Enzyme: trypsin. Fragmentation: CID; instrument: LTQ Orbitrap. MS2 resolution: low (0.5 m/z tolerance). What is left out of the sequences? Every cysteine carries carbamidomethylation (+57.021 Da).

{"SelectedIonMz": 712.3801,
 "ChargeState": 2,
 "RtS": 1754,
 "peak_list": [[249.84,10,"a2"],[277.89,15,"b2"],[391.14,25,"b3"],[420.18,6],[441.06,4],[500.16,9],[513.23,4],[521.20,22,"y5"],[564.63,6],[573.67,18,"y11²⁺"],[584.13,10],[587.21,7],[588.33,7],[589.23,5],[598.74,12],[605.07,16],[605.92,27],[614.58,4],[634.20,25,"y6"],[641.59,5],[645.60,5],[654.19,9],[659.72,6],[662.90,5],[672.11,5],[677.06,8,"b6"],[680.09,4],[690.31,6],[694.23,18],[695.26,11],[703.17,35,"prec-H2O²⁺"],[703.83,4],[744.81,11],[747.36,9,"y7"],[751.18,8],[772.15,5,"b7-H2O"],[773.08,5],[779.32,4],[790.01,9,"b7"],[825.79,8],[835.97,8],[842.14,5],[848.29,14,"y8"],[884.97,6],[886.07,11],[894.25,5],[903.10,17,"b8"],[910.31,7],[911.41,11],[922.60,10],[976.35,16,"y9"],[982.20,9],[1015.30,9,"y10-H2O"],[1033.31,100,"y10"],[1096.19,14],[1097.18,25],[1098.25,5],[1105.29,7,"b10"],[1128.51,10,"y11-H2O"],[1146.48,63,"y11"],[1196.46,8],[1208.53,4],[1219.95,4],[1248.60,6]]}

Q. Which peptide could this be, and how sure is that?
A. NYIGQTLITTDGK [99%]

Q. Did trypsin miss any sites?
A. Zero missed sites.

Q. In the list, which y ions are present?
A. y5, y6, y7, y8, y9, y10 and y11.